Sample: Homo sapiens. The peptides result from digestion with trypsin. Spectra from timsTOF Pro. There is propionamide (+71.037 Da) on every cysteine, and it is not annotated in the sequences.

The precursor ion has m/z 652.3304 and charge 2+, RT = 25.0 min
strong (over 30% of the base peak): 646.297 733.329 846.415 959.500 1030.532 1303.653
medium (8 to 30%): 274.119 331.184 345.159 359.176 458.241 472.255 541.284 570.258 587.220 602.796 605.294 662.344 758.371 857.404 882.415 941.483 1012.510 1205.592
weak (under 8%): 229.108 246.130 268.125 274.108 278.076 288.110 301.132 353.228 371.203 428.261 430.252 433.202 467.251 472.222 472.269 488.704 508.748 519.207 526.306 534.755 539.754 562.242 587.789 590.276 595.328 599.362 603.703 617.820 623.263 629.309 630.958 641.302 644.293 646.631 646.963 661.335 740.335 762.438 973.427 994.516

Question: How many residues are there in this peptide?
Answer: Residue count: 11.

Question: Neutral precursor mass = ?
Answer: It is 1302.646 Da, since (m/z − 1.00728) × 2 gives that value.

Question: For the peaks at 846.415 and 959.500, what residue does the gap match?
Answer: Between the peaks lies a gap of 113.085, matching leucine or isoleucine (L/I), for which the residue mass is 113.084.

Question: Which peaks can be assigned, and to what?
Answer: 371.203: y3 +SHK | 472.255: y4 +T | 646.297: y5 +C | 733.329: y6 +S | 846.415: y7 +L | 959.500: y8 +L | 1030.532: y9 +A | 602.796: y10(2+) +C | 274.119: b2 +VC | 345.159: b3 +A | 458.241: b4 +L | 941.483: y8-H2O | 1012.510: y9-H2O | 246.130: a2 | 1303.653: precursor | 359.176: internal-CAL

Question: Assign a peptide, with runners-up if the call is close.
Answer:
1. VCALLSCTSHK	99%

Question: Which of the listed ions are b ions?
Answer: b2, b3 and b4.